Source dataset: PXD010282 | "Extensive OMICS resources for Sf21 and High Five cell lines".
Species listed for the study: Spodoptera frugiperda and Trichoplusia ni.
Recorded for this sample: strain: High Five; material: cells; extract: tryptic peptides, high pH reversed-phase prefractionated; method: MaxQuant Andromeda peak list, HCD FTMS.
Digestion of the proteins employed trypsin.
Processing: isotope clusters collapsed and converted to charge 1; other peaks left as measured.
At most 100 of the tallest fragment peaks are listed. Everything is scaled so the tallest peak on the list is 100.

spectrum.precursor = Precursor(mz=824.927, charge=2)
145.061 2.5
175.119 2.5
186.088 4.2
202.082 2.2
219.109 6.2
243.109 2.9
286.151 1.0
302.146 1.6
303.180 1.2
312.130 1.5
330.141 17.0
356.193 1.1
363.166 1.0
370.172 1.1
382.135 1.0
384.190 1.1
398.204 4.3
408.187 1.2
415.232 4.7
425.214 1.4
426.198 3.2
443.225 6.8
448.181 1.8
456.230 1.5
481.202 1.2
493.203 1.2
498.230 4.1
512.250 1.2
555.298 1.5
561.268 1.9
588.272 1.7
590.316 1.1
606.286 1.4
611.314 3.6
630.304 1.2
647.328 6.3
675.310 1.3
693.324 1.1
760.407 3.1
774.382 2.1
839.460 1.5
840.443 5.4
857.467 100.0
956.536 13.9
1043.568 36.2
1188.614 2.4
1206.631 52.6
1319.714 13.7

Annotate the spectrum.
175.119 → y1 +R
303.180 → y2 +Q
647.328 → y6
760.407 → y7 +I
857.467 → y8 +P
956.536 → y9 +V
1043.568 → y10 +S
1206.631 → y11 +Y
1319.714 → y12 +I
145.061 → b2 +SG
202.082 → b3 +G
330.141 → b4 +Q
443.225 → b5 +I
606.286 → b6 +Y
693.324 → b7 +S
286.151 → y2-NH3
630.304 → y6-NH3
840.443 → y8-NH3
1188.614 → y11-H2O
312.130 → b4-H2O
425.214 → b5-H2O
426.198 → b5-NH3
675.310 → b7-H2O
774.382 → b8-H2O
302.146 → a4
415.232 → a5
186.088 → internal GQ
243.109 → internal GGQ
356.193 → internal GGQI
456.230 → internal PIGGM
555.298 → internal PIGGMV

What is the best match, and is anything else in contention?
SGGQIYSVPIGGMVQR
Est. probability: 99%

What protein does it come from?
proteasome endopeptidase complex (LOC113492907, A0A7E5VDS5, Trichoplusia ni), residues 132 to 147.